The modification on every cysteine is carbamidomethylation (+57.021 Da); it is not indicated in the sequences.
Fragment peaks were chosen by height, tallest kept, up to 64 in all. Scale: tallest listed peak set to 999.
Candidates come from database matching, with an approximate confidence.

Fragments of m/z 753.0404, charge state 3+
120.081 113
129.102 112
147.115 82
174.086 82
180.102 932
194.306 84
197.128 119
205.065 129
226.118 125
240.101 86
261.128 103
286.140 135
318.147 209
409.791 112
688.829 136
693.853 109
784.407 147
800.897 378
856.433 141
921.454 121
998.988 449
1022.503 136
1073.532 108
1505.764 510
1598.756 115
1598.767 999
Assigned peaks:
ion	m/z
F immonium	120.08
y1-18	129.10
y1	147.12
b2-64	197.13
int(M(+15.99)G)	205.07
b2	261.13
int(GLD)	286.14
b3	318.15
y13(2+)	693.85
y7	784.41
y16(2+)	856.43
y8	921.45
b19(2+)	998.99
y9	1022.50
y15	1598.77
Peptide: IM(+15.99)GLDLPDGGHLTHGFFTANK, 99%
PTMs: oxidation on M2 | Elemental formula: C101H153N27O30S | Mass error: -0.2 ppm | Intensity explained: 54% | Cleavages seen: 10 of 20 | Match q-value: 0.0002 | Source protein: Serine hydroxymethyltransferase (LOC113491873, A0A7E5V9B9) | Organism: Trichoplusia ni | Measured neutral mass: 2256.099 Da

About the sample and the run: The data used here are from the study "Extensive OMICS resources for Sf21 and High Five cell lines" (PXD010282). The study covers Spodoptera frugiperda and Trichoplusia ni. The sample: strain: High Five; material: cells; extract: tryptic peptides, high pH reversed-phase prefractionated; method: MaxQuant Andromeda peak list, HCD FTMS. The proteins had been digested by trypsin. Fragment peaks have been charge-reduced to 1+ wherever their charge could be determined.